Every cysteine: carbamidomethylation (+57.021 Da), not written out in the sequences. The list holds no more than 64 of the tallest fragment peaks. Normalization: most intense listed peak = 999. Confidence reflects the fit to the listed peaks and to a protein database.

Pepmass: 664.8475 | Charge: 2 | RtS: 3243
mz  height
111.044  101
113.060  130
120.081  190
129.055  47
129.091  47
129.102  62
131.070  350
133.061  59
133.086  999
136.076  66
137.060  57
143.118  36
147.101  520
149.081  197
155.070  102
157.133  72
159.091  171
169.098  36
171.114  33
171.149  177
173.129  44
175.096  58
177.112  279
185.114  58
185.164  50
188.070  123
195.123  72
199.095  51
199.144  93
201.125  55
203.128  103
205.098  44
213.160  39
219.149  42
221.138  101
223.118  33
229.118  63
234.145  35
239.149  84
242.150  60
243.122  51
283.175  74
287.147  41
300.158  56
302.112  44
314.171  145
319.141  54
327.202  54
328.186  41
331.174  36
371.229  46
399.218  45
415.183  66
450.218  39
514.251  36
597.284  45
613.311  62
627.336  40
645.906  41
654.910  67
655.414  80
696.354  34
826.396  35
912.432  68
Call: VVDLADIVANNW (confidence 70%)
Measured neutral mass: 1327.680 Da
Marked peaks:
* 205.098 = y1
* 319.141 = y2
* 199.144 = b2
* 314.171 = b3
* 613.311 = b6
* 302.112 = y2-NH3
* 171.149 = a2
* 159.091 = immonium W

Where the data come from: The biological source of the sample is Arabidopsis thaliana. The sample: material: anthers; time: flower stage 12-15; genotype: QQS overexpression (35S:QQS-GFP); extract: anti-GFP immunoprecipitation. Proteins were proteolysed with trypsin. Acquired on LTQ with HCD.